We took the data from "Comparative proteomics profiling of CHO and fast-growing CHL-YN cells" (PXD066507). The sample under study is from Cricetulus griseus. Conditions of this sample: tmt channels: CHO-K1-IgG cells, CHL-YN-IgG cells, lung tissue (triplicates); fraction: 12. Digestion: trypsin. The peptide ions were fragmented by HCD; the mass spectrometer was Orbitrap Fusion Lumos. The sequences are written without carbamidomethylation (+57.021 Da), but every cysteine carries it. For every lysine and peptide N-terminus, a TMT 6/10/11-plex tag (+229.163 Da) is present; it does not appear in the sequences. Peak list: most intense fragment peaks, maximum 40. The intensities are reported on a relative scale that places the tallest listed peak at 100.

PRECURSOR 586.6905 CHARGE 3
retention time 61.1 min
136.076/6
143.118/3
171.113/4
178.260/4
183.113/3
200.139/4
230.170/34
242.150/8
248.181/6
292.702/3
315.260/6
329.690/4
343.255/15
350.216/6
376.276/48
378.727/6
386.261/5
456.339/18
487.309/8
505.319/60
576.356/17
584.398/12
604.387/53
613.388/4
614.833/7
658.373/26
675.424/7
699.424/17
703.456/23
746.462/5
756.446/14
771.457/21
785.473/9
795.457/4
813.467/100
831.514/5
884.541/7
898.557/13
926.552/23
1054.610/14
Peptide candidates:
- QTQAILQAVAEK, 99%
Precursor mass error: +2.5 ppm
Cleavages seen: 8 of 11
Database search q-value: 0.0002
Source protein: A kinase anchor protein 12 (Akap12, A0A8C2MXL0)
Residues: 1018-1029
Taxon: Cricetulus griseus
Measured neutral mass: 1757.050 Da
Order not shown by the fragments: Q1-A4
Matched peaks: whole tag (230.170); internal-AVA (242.150); y1 (376.276); y2-18 (487.309); y2 (505.319); y3 (576.356); b4 (658.373); y4 (675.424); y5 (746.462); b5 (771.457); b6 (884.541)
Likely also present: ILQDGGLQVVEK (3+), giving b2 (456.339); b3 (584.398); y3 (604.387); b4 (699.424); y4 (703.456); b5 (756.446); b6 (813.467); y5 (831.514); b7 (926.552); b8 (1054.610)